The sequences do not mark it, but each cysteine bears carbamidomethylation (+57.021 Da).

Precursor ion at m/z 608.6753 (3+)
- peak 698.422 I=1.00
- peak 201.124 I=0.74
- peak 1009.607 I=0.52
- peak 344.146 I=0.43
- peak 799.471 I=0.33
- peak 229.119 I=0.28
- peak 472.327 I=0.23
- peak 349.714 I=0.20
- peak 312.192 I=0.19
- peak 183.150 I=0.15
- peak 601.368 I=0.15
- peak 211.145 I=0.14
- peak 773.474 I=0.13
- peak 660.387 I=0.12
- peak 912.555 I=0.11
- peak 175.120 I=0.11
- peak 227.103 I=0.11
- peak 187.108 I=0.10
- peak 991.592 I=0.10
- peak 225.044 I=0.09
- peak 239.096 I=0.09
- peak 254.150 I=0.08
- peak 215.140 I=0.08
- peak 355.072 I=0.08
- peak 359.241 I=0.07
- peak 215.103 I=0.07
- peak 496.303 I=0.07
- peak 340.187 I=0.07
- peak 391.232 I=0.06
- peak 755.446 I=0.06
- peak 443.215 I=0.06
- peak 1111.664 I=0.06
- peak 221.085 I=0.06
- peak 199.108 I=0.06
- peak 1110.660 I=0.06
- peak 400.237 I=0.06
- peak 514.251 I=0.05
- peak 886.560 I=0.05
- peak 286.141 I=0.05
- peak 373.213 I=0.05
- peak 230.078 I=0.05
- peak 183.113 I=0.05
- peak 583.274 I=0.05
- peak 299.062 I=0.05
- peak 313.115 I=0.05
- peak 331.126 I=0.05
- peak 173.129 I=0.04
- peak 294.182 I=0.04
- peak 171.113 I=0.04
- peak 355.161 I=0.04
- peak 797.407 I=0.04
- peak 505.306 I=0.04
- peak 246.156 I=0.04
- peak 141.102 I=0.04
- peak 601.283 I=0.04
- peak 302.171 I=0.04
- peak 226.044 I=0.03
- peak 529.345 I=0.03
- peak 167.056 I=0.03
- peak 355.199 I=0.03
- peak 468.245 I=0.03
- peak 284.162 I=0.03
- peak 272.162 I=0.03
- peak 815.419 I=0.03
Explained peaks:
y6+	698.422
a2+	201.124
y9+	1009.607
b3+	344.146
y7+	799.471
b2+	229.119
y4+	472.327
y6++	349.714
internal-LTP	312.192
internal-PL-CO	183.150
y5+	601.368
internal-PL	211.145
y8+	912.555
y1+	175.120
internal-PE	227.103
internal-DV-CO	187.108
y9-H2O+	991.592
internal-ASL-H2O	254.150
internal-LT	215.140
y3+	359.241
internal-DV	215.103
y9-H2O++	496.303
internal-PEI	340.187
y7-H2O++	391.232
b4+	443.215
y10+ M+1	1111.664
internal-TP	199.108
y10+	1110.660
y7++	400.237
b5+	514.251
internal-DVA	286.141
b6-H2O+	583.274
internal-LTP-H2O	294.182
internal-VA	171.113
b8-H2O+	797.407
y9++	505.306
y2+	246.156
b6+	601.283
internal-SLT	302.171
internal-SLT-H2O	284.162
internal-ASL	272.162
b8+	815.419
Interpretation: DLDVASLTPLTPEIIAR 0.99
Modifications: none
Calculated monoisotopic mass: 1823.0040 Da
Intensity explained: 83%
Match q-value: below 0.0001
Protein's organism: Gibberella zeae
Order not fixed by the main ion series: D1-L2

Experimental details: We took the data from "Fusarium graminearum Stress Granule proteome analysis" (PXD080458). The sample under study is from Fusarium graminearum. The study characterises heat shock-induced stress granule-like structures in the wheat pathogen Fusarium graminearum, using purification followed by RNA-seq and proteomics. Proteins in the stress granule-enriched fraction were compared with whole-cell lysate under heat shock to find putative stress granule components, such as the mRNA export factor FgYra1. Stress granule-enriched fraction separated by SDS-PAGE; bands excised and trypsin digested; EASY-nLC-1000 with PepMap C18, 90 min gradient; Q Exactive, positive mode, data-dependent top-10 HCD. Conditions of this sample: extract: stress granule-enriched fraction. Peptides were generated by digestion with trypsin. Which instrument? Q Exactive.